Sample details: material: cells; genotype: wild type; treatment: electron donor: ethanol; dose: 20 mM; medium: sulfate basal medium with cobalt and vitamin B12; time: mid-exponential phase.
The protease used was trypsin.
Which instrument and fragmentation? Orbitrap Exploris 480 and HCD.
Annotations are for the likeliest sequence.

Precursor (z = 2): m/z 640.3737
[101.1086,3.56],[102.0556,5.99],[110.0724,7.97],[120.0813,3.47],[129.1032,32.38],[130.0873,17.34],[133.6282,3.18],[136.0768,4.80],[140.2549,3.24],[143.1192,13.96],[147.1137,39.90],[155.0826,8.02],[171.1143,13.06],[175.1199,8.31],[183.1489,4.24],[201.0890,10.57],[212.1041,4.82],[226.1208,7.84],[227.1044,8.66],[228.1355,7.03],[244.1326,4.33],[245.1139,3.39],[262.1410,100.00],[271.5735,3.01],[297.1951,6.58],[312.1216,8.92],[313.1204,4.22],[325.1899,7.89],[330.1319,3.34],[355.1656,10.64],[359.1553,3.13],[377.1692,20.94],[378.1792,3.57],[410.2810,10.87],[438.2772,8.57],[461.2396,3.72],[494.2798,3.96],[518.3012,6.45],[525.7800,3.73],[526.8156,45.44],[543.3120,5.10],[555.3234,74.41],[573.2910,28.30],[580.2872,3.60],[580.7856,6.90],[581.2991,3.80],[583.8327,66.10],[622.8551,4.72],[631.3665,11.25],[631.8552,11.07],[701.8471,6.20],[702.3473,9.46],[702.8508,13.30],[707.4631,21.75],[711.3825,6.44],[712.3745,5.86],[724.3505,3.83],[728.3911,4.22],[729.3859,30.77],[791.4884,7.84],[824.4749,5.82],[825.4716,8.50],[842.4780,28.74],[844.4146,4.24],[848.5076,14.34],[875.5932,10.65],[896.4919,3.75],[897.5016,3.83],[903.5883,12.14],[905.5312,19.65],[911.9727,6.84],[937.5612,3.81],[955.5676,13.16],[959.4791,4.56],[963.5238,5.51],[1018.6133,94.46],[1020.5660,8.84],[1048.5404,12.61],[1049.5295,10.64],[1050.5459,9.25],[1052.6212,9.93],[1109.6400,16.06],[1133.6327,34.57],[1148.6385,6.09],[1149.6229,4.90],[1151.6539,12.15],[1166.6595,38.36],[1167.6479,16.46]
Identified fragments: 147.1137 y1 +K, 262.1410 y2 +D, 377.1692 y3 +D, 573.2910 y5 +PV, 729.3859 y6 +R, 842.4780 y7 +L, 955.5676 y8 +L, 1052.6212 y9 +P, 526.8156 y9(2+), 1109.6400 y10 +G, 555.3234 y10(2+), 1166.6595 y11 +G, 583.8327 y11(2+), 171.1143 b2 +LG, 228.1355 b3 +G, 325.1899 b4 +P, 438.2772 b5 +L, 707.4631 b7 +LR, 903.5883 b9 +PV, 1018.6133 b10 +D, 1133.6327 b11 +D, 129.1032 y1-H2O, 130.0873 y1-NH3, 244.1326 y2-H2O, 245.1139 y2-NH3, 359.1553 y3-H2O, 711.3825 y6-H2O, 712.3745 y6-NH3, 824.4749 y7-H2O, 937.5612 y8-H2O, 518.3012 y9-NH3(2+), 1148.6385 y11-H2O, 1149.6229 y11-NH3, 143.1192 a2, 297.1951 a4, 410.2810 a5, 875.5932 a9, 631.3665 precursor-H2O(2+), 631.8552 precursor-NH3(2+), 155.0826 GP internal, 212.1041 GGP internal, 330.1319 VDD internal, 101.1086 imm(K)
Leading candidate: LGGPLLRPVDDK (99%)
Molecular formula: C57H98N16O17; Error: +2.5 ppm; Matched intensity: 74%; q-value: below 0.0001; Protein: Thiosulfate reductase (C3Y92_16355, A0A4P6HN92); Measured neutral mass: 1278.733 Da; Order not shown by the fragments: P8-V9